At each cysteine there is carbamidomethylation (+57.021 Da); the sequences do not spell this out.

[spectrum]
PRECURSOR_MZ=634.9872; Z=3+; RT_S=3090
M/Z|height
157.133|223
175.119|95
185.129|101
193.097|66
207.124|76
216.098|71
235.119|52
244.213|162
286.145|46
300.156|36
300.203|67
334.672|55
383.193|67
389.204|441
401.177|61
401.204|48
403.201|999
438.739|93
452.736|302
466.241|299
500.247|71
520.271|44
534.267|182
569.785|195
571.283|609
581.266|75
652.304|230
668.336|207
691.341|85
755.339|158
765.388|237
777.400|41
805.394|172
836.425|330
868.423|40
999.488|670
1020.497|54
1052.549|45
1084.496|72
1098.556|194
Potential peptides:
1) REDVAPHVYAIADGAYR | 0.99
Modifications: none
Error: +0.7 ppm
Explained intensity: 80%
Bond coverage: 12 of 16
Observed mass: 1901.940 Da
Interpreted peaks: b7++ at 403.201, y9 at 999.488, b5 at 571.283, y8 at 836.425, b8++ at 452.736, y4 at 466.241, y7 at 765.388, y6 at 652.304, internal AI-CO at 157.133, b6 at 668.336, b10++ at 569.785, y10 at 1098.556, b9++ at 534.267, b7 at 805.394, internal AI at 185.129, y1 at 175.119, internal PH-CO at 207.124, y5 at 581.266, b4 at 500.247, internal DVAP at 383.193, b3 at 401.177, b6++ at 334.672, internal PH at 235.119, b5++ at 286.145, a7 at 777.400, internal IAD at 300.156

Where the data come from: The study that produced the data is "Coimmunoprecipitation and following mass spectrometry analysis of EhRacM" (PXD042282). The sample originates from Entamoeba histolytica HM-1:IMSS. Sample details: strain: HM-1:IMSS; material: trophozoites; genotype: empty vector (pEhEx-HA mock); treatment: DSP crosslinking; medium: BIS medium; extract: anti-HA co-immunoprecipitation eluate. The digesting enzyme was trypsin. Instrument: Orbitrap Fusion Lumos.